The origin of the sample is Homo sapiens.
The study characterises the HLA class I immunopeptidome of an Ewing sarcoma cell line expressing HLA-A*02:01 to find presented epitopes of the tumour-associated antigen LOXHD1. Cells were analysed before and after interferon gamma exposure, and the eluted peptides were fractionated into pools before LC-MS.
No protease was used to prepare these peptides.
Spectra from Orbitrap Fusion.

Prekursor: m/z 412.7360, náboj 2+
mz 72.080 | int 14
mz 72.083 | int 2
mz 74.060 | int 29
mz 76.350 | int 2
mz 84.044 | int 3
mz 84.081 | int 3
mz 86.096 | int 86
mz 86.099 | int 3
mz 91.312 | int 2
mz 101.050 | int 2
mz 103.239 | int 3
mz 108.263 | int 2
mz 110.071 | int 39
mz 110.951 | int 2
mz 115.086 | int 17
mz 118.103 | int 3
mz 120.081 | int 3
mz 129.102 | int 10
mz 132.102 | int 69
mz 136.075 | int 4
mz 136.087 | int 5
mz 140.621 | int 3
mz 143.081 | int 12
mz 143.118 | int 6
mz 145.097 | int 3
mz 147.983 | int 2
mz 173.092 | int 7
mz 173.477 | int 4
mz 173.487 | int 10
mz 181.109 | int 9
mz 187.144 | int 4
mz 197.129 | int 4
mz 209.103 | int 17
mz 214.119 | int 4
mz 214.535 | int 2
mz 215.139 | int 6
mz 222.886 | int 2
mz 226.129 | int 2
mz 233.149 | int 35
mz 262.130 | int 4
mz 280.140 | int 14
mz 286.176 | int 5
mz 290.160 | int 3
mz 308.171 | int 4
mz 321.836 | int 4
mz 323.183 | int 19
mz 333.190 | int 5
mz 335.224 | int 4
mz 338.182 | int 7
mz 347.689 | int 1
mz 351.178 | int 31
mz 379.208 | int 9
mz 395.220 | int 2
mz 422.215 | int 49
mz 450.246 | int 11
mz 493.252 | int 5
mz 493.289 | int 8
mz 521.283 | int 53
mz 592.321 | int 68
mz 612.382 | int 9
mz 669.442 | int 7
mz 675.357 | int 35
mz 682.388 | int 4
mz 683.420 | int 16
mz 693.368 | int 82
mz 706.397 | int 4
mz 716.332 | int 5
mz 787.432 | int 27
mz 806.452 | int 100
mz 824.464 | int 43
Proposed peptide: AAAHAVATL
Posterior probability: 0.99
Competing matches: none
Theoretical neutral mass: 823.4552 Da
Precursor error: +2.7 ppm
Explained intensity: 72%
Backbone bonds with an ion: 7 of 8
Protein match: Nuclear respiratory factor 1 (NRF1, Q16656)
Precursor neutral mass: 823.457 Da
What each peak is: V immonium at 72.080, T immonium at 74.060, L/I immonium at 86.096, H immonium at 110.071, a2+ at 115.086, y1+ at 132.102, b2+ at 143.081, int. AT-CO at 145.097, int. AT at 173.092, int. AH-CO at 181.109, int. AH at 209.103, b3+ at 214.119, y2-H2O+ at 215.139, y2+ at 233.149, int. AAH at 280.140, y3-H2O+ at 286.176, int. HAV at 308.171, a4+ at 323.183, b8-H2O++ at 338.182, b4+ at 351.178, int. AHAV at 379.208, b5+ at 422.215, a6+ at 493.289, b6+ at 521.283, b7+ at 592.321, b8-H2O+ at 675.357, y7+ at 682.388, b8+ at 693.368, parent+ at 824.464